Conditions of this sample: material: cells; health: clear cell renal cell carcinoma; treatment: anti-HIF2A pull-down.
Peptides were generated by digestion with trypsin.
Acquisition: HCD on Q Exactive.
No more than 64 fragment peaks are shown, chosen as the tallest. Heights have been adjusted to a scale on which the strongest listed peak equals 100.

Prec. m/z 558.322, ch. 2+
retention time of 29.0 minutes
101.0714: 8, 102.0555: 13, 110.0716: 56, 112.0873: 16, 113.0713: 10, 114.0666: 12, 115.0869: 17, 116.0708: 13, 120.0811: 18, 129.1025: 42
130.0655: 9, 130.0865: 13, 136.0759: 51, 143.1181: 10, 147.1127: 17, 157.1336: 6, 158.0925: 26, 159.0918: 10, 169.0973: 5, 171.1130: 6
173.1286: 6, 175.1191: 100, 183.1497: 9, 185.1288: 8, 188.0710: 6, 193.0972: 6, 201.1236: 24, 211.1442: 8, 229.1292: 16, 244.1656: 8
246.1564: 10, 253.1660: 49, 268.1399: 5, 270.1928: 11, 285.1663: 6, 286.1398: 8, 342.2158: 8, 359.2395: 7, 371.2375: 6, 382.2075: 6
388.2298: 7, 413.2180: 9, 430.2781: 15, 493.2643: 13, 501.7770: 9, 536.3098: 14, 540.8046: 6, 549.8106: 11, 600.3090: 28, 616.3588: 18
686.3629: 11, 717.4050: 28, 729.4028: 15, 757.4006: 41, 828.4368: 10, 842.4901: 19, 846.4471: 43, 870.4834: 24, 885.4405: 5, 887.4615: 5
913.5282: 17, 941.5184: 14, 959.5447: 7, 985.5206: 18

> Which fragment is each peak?
175.1191,y1
246.1564,y2
359.2395,y3
430.2781,y4
616.3588,y5
717.4050,y6
846.4471,y7
501.7770,y8 2+
270.1928,b2
686.3629,b5
757.4006,b6
870.4834,b7
941.5184,b8
158.0925,y1-NH3
229.1292,y2-NH3
342.2158,y3-NH3
828.4368,y7-H2O
985.5206,y8-NH3
493.2643,y8-NH3 2+
253.1660,b2-NH3
382.2075,b3-NH3
371.2375,a3
729.4028,a6
842.4901,a7
913.5282,a8
549.8106,precursor-NH3 2+
157.1336,int(AL-CO)
185.1288,int(AL)
102.0555,E immonium
112.0873,R-NH3 immonium
159.0918,W immonium

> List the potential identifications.
LRETWALAR
Confidence in the match: 99%

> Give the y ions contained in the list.
y1, y2, y3, y4, y5, y6, y7 and y8.

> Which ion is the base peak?
The peak at m/z 175.1191 belongs to y1, i.e. the last residue (R), charge 1+.

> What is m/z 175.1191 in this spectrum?
At m/z 175.1191: y1, corresponding to the last residue (R), charge 1+.

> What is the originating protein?
Ankyrin repeat and SAM domain-containing protein 3 (ANKS3, Q6ZW76), residues 557 to 565.